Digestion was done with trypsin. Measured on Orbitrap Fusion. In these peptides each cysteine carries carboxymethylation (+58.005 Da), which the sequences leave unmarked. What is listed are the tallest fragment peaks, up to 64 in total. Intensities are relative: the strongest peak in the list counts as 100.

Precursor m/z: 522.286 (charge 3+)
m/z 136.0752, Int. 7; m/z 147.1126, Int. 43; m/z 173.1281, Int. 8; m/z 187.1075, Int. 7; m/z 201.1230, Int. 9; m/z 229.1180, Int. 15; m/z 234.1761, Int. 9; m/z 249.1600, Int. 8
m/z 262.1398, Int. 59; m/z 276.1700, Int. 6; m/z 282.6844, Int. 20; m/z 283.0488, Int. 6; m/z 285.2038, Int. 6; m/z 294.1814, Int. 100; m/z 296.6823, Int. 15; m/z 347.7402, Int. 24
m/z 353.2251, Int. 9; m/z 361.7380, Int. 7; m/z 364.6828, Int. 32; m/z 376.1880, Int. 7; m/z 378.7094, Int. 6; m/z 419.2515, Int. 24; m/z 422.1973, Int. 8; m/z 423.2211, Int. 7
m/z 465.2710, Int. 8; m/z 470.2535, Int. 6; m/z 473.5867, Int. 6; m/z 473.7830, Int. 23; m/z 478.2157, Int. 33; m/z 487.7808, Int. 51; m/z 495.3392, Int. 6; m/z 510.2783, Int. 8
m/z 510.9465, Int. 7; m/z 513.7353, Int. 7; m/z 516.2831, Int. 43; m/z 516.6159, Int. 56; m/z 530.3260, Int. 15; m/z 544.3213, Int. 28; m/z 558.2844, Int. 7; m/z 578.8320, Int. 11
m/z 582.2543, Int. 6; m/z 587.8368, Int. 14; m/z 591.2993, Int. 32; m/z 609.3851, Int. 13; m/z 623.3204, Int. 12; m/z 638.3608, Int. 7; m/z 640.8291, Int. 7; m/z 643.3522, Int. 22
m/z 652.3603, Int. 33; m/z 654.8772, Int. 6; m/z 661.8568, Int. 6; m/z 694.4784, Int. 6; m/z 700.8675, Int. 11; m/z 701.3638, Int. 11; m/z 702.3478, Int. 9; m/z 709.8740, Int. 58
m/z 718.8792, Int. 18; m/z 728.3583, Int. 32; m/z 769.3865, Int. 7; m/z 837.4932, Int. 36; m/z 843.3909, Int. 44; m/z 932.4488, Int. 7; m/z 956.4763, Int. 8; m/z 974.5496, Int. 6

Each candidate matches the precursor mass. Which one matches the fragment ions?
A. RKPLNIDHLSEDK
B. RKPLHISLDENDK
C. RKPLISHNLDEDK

The answer is A. Matches among the b and y ions: 22 for A, 8 for B and 10 for C.

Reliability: 99%
Peak annotations: 147.11 = y1 | 173.13 = int. LS-28 | 201.12 = int. LS | 229.12 = int. ID | 262.14 = y2 | 285.20 = b2 | 296.68 = b5-17(2+) | 353.23 = b6-17(2+) | 361.74 = b6(2+) | 364.68 = y6(2+) | 419.25 = b7(2+) | 422.20 = y7(2+) | 470.25 = y12(3+) | 478.22 = y4 | 487.78 = b8(2+) | 495.34 = b4 | 516.28 = parent-18(3+) | 516.62 = parent-17(3+) | 544.32 = b9(2+) | 578.83 = b10-18(2+) | 587.84 = b10(2+) | 591.30 = y5 | 609.39 = b5 | 640.83 = y11(2+) | 643.35 = b11-18(2+) | 652.36 = b11(2+) | 700.87 = b12-18(2+) | 701.36 = b12-17(2+) | 709.87 = b12(2+) | 728.36 = y6 | 837.49 = b7 | 843.39 = y7 | 956.48 = y8 | 974.55 = b8